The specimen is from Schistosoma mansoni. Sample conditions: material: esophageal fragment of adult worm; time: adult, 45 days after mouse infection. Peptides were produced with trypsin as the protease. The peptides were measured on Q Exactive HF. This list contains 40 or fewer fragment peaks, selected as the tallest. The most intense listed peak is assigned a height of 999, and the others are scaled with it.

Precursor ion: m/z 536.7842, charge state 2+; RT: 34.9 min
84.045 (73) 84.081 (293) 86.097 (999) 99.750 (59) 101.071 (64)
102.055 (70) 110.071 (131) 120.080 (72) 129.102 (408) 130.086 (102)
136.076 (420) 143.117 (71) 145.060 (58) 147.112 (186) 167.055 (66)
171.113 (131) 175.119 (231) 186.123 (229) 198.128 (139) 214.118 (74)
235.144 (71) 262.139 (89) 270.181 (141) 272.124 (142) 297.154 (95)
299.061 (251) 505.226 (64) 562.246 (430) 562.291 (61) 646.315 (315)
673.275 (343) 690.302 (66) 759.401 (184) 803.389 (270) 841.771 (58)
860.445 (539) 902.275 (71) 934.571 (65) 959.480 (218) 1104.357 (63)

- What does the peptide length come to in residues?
  Its length is 11 residues.

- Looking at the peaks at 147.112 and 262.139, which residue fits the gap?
  The separation is 115.027, consistent with aspartate (D) at residue mass 115.027.

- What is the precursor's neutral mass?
  That works out to 1071.554 Da: (m/z − 1.00728) × 2.

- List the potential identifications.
  LGVLQGAGDDK
Estimated probability: 99%

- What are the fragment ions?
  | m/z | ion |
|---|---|
| 147.112 | y1 |
| 262.139 | y2 |
| 505.226 | y5 |
| 562.246 | y6 |
| 690.302 | y7 |
| 803.389 | y8 |
| 959.480 | y10 |
| 171.113 | b2 |
| 270.181 | b3 |
| 129.102 | y1-H2O |
| 130.086 | y1-NH3 |
| 673.275 | y7-NH3 |
| 143.117 | a2 |
| 84.045 | imm(Q-NH3) |
| 84.081 | imm(K-NH3) |
| 86.097 | imm(L/I) |
| 101.071 | imm(Q) |

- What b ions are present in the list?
  b2 and b3.

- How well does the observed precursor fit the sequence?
  Since the calculated m/z is 536.7853, the error works out to -2.0 ppm.

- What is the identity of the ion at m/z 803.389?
  That's y8 at m/z 803.389, in other words the last 8 residues (LQGAGDDK), charge 1+.

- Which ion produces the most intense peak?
  That's imm(L/I) at m/z 86.097, in other words the immonium ion of leucine or isoleucine.